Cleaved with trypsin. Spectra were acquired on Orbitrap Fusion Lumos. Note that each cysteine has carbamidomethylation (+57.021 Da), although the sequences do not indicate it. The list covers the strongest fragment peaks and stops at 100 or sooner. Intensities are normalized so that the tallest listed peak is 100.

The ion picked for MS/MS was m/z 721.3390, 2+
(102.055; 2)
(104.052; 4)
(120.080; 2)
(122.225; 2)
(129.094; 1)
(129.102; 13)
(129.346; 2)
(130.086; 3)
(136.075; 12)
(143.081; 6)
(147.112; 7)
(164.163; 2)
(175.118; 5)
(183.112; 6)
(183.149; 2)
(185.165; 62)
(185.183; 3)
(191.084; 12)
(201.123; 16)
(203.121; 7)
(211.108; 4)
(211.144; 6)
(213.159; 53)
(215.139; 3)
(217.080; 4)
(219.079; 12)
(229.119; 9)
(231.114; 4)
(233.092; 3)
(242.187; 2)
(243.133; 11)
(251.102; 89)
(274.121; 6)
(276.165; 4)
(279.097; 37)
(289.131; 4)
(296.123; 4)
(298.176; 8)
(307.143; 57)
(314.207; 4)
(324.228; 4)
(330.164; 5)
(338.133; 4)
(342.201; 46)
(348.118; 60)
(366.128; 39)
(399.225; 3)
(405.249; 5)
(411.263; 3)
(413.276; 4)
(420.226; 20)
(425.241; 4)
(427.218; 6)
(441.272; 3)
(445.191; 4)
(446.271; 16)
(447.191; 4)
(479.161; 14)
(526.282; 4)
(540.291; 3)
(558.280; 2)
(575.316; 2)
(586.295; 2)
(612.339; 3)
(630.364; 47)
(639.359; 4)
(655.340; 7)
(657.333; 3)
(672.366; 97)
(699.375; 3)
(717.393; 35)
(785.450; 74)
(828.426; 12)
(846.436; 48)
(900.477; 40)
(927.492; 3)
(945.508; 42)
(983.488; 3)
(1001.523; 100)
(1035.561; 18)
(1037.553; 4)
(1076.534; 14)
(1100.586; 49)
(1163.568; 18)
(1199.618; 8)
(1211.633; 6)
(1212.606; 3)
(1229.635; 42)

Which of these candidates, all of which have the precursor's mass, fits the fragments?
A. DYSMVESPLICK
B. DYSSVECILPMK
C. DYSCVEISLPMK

Candidate A.

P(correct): 0.99
Fragment annotation:
147.112 y1
307.143 y2
420.226 y3
630.364 y5
717.393 y6
846.436 y7
945.508 y8
1076.534 y9
1163.568 y10
279.097 b2
366.128 b3
129.102 y1-H2O
130.086 y1-NH3
289.131 y2-H2O
828.426 y7-H2O
927.492 y8-H2O
348.118 b3-H2O
479.161 b4-H2O
251.102 a2
338.133 a3
298.176 internal-SPL
324.228 internal-PLI
427.218 internal-ESPL
447.191 internal-SMVE
102.055 imm. E
104.052 imm. M
136.075 imm. Y